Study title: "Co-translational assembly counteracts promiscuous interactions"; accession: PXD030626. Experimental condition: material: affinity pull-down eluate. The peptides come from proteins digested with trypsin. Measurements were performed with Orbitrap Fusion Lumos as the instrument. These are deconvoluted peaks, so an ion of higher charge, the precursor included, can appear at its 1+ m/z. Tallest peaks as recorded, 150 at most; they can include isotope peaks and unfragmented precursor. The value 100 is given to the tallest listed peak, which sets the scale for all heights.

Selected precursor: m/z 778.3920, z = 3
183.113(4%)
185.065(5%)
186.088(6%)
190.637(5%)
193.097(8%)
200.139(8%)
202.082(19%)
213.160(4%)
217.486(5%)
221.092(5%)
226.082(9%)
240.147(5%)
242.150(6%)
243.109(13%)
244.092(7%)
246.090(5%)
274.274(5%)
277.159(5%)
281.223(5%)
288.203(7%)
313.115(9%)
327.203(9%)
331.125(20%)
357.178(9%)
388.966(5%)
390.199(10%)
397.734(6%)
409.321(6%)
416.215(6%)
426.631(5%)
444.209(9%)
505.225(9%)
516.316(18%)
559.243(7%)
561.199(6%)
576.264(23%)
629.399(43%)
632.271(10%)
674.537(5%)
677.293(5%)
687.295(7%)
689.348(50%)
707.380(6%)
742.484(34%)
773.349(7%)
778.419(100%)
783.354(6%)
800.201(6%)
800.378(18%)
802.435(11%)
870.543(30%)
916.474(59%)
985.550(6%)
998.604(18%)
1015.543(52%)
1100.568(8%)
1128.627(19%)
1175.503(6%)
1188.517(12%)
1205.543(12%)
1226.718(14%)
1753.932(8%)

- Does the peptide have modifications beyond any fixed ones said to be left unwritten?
  No, there is none to report.

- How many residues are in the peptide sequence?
  It contains 20 residues.

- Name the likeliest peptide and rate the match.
  NSEIDQLYNQLVNILADDQK
Posterior probability: 99%

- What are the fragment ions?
  * 916.474 = y8
* 1015.543 = y9
* 689.348 = y6
* 576.264 = y5
* 331.125 = b3
* 202.082 = b2
* 1128.627 = y10
* 800.378 = b7
* 243.109 = internal-NQ
* 1205.543 = b10
* 1188.517 = b10-NH3
* 802.435 = y7
* 390.199 = y3
* 505.225 = y4
* 357.178 = internal-IDQ
* 313.115 = b3-H2O
* 327.203 = internal-LVN
* 444.209 = b4
* 244.092 = internal-DQ
* 687.295 = b6
* 783.354 = b7-NH3
* 416.215 = a4
* 242.150 = internal-QL
* 213.160 = internal-LV

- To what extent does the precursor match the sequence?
  theoretical_mz=778.3922; error=-0.2 ppm.

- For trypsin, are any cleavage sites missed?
  None were missed.

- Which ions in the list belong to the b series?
  b2, b3, b4, b6, b7 and b10.

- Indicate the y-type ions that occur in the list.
  y3, y4, y5, y6, y7, y8, y9 and y10.